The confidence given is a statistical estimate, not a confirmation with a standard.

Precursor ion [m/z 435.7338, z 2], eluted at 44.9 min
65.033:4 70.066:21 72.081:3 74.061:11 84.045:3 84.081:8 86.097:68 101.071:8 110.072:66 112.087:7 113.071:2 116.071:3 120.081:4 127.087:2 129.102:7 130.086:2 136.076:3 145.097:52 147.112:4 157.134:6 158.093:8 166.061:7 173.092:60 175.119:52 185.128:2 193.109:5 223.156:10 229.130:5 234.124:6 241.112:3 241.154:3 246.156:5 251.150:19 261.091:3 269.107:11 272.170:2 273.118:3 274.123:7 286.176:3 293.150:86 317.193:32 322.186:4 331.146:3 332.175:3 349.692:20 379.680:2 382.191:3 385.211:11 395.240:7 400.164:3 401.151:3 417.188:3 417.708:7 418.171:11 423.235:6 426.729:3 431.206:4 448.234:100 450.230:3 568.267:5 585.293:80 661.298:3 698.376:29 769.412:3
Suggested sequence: TALHMAAR, very strong
PTMs: none
Elemental formula: C36H63N13O10S
Theoretical neutral mass: 869.4542 Da
Matched intensity: 84%
Bond coverage: 7 of 7
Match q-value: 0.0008
Order not shown by the fragments: none
What each peak is:
- 74.061: a1
- 86.097: imm(L/I)
- 110.072: imm(H)
- 112.087: imm(R-NH3)
- 145.097: a2
- 157.134: int AL-CO
- 158.093: y1-NH3
- 173.092: b2
- 175.119: y1
- 185.128: int AL
- 223.156: int LH-CO
- 229.130: y2-NH3
- 241.112: int HM-CO
- 246.156: y2
- 251.150: int LH
- 269.107: int HM
- 274.123: int MAA
- 286.176: b3
- 293.150: y5(2+)
- 317.193: y3
- 322.186: int ALH
- 349.692: y6(2+)
- 382.191: int LHM
- 385.211: y7(2+)
- 395.240: a4
- 423.235: b4
- 426.729: prec-H2O(2+)
- 431.206: y4-NH3
- 448.234: y4
- 568.267: y5-NH3
- 585.293: y5
- 698.376: y6
- 769.412: y7

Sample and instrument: This one is from Mus musculus. The sample: material: whole brain lysate immunoprecipitate; treatment: control IgG IP; extract: gel plug in-gel tryptic digest. The enzyme used for digestion was trypsin. Mass spectrometer: Q Exactive Plus. Fragmentation method: HCD.